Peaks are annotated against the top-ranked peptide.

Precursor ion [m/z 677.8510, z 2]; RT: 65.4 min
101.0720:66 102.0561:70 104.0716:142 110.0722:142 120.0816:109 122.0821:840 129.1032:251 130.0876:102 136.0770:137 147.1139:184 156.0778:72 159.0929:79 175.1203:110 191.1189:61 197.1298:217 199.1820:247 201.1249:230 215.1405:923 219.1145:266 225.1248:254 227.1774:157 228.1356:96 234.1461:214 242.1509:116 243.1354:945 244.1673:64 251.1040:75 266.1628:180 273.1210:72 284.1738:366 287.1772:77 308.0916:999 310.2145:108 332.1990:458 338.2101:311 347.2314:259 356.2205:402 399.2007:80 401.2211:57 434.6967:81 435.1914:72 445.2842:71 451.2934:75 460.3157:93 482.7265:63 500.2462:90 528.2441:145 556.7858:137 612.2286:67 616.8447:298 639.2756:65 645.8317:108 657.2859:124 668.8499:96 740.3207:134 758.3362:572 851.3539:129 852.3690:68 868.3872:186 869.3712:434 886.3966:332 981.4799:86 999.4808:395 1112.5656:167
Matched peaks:
147.11	y1
284.17	y2
399.20	y3
528.24	y4
657.29	y5
758.34	y6
886.40	y7
999.48	y8
500.25	y8(2+)
1112.57	y9
556.79	y9(2+)
243.14	b2
356.22	b3
129.10	y1-H2O
130.09	y1-NH3
266.16	y2-H2O
639.28	y5-H2O
740.32	y6-H2O
868.39	y7-H2O
869.37	y7-NH3
434.70	y7-H2O(2+)
435.19	y7-NH3(2+)
225.12	b2-H2O
338.21	b3-H2O
451.29	b4-H2O
102.06	a1
215.14	a2
668.85	precursor-H2O(2+)
199.18	internal-LL-CO
227.18	internal-LL
242.15	internal-LQ
101.07	immonium Q
110.07	immonium H
Best match: ELLLQTEEDHK - 99%
Molecular formula: C58H95N15O22 | Theoretical neutral mass: 1353.6776 Da | Precursor mass error: +7.3 ppm | Intensity explained: 58% | Cleavages seen: 9 of 10 | Residues the ladder does not order: E1-L2

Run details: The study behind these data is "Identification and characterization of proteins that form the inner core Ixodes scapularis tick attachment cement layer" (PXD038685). Species in the dataset: Ixodes scapularis and Oryctolagus cuniculus. The sample: extract: urea protein extract, trypsin digest. The peptides result from digestion with trypsin. Instrument | Q Exactive HF.